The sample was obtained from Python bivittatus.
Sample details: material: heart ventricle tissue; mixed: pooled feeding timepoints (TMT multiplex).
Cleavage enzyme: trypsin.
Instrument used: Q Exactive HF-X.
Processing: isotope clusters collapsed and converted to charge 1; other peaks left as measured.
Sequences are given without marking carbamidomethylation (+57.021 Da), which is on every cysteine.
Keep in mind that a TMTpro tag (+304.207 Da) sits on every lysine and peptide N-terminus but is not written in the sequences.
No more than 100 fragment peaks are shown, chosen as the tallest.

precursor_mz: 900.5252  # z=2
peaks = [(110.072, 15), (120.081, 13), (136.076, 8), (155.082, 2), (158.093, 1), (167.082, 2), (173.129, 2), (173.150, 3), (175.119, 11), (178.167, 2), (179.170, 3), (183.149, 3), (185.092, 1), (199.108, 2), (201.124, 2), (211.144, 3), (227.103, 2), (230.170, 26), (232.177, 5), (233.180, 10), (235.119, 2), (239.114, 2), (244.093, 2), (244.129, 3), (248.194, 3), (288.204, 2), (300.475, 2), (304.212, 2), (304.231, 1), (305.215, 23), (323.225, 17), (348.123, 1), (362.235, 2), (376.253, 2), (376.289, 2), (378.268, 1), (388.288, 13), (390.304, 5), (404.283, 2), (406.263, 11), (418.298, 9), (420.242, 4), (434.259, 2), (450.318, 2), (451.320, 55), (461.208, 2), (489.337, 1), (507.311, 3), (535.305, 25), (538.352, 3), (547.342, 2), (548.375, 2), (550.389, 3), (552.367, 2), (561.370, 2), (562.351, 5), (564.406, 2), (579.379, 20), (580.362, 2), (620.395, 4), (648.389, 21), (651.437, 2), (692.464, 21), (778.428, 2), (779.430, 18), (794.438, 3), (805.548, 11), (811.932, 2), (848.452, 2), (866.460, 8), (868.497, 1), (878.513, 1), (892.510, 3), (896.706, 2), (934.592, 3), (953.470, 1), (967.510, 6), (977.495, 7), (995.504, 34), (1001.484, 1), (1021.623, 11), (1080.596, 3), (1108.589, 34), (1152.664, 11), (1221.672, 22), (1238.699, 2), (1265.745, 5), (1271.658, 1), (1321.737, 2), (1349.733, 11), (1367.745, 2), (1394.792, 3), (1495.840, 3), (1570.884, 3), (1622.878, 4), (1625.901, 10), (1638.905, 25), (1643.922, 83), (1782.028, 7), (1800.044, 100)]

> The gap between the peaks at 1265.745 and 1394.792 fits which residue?
Taking the difference yields 129.047, in agreement with glutamate (E), residue mass 129.043.

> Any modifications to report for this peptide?
No, nothing to report.

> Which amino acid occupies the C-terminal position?
K (lysine).

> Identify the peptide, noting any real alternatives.
TEIMSEILQK
Match confidence: 99%

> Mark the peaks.
451.32 y(1), 579.38 y(2), 692.46 y(3), 805.55 y(4), 934.59 y(5), 1021.62 y(6), 1152.66 y(7), 1265.75 y(8), 1394.79 y(9), 406.26 b(1), 535.31 b(2), 648.39 b(3), 779.43 b(4), 866.46 b(5), 995.50 b(6), 1108.59 b(7), 1221.67 b(8), 1349.73 b(9), 561.37 y(2)-H2O, 562.35 y(2)-NH3, 848.45 b(5)-H2O, 977.50 b(6)-H2O, 378.27 a(1), 507.31 a(2), 620.40 a(3), 967.51 a(6), 1080.60 a(7), 1321.74 a(9), 1800.04 precursor, 348.12 int MSE, 461.21 int EIMS, 305.22 tag ion

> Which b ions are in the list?
b1, b2, b3, b4, b5, b6, b7, b8 and b9.